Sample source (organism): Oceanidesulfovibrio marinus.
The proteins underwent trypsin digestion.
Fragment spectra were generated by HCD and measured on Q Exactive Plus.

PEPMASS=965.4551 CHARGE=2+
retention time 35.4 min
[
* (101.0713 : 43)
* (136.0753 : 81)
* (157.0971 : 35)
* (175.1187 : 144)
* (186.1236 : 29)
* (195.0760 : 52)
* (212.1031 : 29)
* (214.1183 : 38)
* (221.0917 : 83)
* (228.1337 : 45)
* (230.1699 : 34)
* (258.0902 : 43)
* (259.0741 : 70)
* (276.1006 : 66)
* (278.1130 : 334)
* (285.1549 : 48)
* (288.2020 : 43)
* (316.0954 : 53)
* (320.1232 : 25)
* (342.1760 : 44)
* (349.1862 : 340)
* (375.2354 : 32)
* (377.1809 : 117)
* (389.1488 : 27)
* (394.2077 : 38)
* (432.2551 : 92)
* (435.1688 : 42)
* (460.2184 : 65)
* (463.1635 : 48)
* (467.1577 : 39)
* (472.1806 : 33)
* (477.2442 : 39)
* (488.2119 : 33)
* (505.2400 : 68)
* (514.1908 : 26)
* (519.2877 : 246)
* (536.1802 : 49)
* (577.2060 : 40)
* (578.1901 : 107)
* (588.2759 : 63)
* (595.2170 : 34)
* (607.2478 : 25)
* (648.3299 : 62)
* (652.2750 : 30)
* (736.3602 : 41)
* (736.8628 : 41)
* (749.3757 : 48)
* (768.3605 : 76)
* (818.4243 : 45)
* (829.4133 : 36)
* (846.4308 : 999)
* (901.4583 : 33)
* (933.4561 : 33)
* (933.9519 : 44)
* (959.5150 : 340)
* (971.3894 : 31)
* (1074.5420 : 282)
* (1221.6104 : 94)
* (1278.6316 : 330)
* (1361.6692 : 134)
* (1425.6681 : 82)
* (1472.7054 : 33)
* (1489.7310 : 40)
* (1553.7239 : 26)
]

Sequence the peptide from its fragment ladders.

Precursor at m/z 965.4551 and 2+, hence neutral mass 1928.896 Da.

Take water plus a proton (19.018) as the start and read the y series from the C-terminus:
y1 175.1187: +156.1009 = R
y2 288.2020: +113.0833 = L/I
y3 375.2354: +87.0334 = S
y4 432.2551: +57.0197 = G
y5 519.2877: +87.0326 = S
y6 648.3299: +129.0422 = E
y7 749.3757: +101.0458 = T
y8 846.4308: +97.0551 = P
y9 959.5150: +113.0842 = L/I
y10 1074.5420: +115.0270 = D
y11 1221.6104: +147.0684 = F
y12 1278.6316: +57.0212 = G
y13 1425.6681: +147.0365 = M(+15.99)
y14 1553.7239: +128.0558 = Q
Interval from the last y ion to the full peptide (MH+): 376.18 = a gap (residues unknown)

b series, read from the N-terminus, beginning at a proton (1.007):
b2 221.0917: +220.0844 = possibly G + Y
b3 278.1130: +57.0213 = G
b4 377.1809: +99.0679 = V
b5 505.2400: +128.0591 = Q
b6 652.2750: +147.0350 = M(+15.99)
b? 971.3894: +319.1144 = a gap (residues unknown)

Sequence with mass gaps: [220.0844]GVQM(+15.99)GFDLPTESGSLR. Read L as L or I.

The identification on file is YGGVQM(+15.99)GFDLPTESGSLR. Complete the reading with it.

220.0844 = YG (calculated 220.085)
The whole peptide comes to 1928.894 Da, against 1928.896 measured.

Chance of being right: 99%
Interpreted peaks: y_8 846.4308; y_9 959.5150; a_4 349.1862; b_3 278.1130; y_12 1278.6316; y_10 1074.5420; y_5 519.2877; y_1 175.1187; y_13-CH4SO 1361.6692; b_4 377.1809; y_11 1221.6104; y_4 432.2551; b_2 221.0917; y_13 1425.6681; imm. Y 136.0753; y_14-H2O(2+) 768.3605; b_5 505.2400; int. QM(+15.99) 276.1006; b_6-CH4SO 588.2759; y_6 648.3299; int. GVQ 285.1549; y_7 749.3757; int. VQ 228.1337; int. GGVQ 342.1760; precursor-CH4SO(2+) M+1 933.9519; y_2 288.2020; imm. Q 101.0713; y_14-CH4SO 1489.7310; int. M(+15.99)GFD 467.1577; a_5 477.2442; int. GGV 214.1183; int. GV 157.0971; b_5-NH3 488.2119; precursor-CH4SO(2+) 933.4561; y_3 375.2354; b_9 971.3894; b_6 652.2750; y_14 1553.7239; int. GFD 320.1232